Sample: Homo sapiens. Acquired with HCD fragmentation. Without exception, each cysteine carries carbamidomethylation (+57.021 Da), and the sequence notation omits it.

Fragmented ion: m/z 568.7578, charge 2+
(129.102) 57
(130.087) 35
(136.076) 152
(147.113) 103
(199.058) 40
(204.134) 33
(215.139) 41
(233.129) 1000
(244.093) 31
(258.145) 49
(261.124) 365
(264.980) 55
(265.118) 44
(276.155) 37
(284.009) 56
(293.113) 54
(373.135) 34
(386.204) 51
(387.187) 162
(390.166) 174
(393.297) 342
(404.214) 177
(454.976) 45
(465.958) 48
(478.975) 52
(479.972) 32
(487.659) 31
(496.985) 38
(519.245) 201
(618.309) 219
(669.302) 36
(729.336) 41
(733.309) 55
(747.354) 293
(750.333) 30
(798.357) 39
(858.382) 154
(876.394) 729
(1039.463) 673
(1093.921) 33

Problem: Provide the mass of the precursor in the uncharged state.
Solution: From (m/z − 1.00728) × 2 we get 1135.501 Da.

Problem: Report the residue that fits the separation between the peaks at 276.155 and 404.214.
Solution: The spacing of 128.059 matches glutamine (Q), whose residue mass is 128.059.

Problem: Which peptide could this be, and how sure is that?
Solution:
  PYEEVDQEK - high, 99%

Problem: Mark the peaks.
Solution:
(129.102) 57 y1-H2O
(130.087) 35 y1-NH3
(136.076) 152 Y immonium
(147.113) 103 y1
(199.058) 40 n/a
(204.134) 33 n/a
(215.139) 41 n/a
(233.129) 1000 a2
(244.093) 31 internal DQ
(258.145) 49 y2-H2O
(261.124) 365 b2
(264.980) 55 n/a
(265.118) 44 internal YE-CO
(276.155) 37 y2
(284.009) 56 n/a
(293.113) 54 internal YE
(373.135) 34 internal DQE
(386.204) 51 y3-H2O
(387.187) 162 y3-NH3
(390.166) 174 b3
(393.297) 342 n/a
(404.214) 177 y3
(454.976) 45 n/a
(465.958) 48 n/a
(478.975) 52 n/a
(479.972) 32 n/a
(487.659) 31 n/a
(496.985) 38 n/a
(519.245) 201 y4
(618.309) 219 y5
(669.302) 36 n/a
(729.336) 41 y6-H2O
(733.309) 55 b6
(747.354) 293 y6
(750.333) 30 n/a
(798.357) 39 n/a
(858.382) 154 y7-H2O
(876.394) 729 y7
(1039.463) 673 y8
(1093.921) 33 n/a

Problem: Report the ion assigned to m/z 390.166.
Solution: Peak at m/z 390.166, assigned b3: the first 3 residues (PYE), charge 1+.

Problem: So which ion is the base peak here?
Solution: m/z 233.129 = a2; the first 2 residues (PY), charge 1+, minus CO.

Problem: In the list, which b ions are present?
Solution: b2, b3 and b6.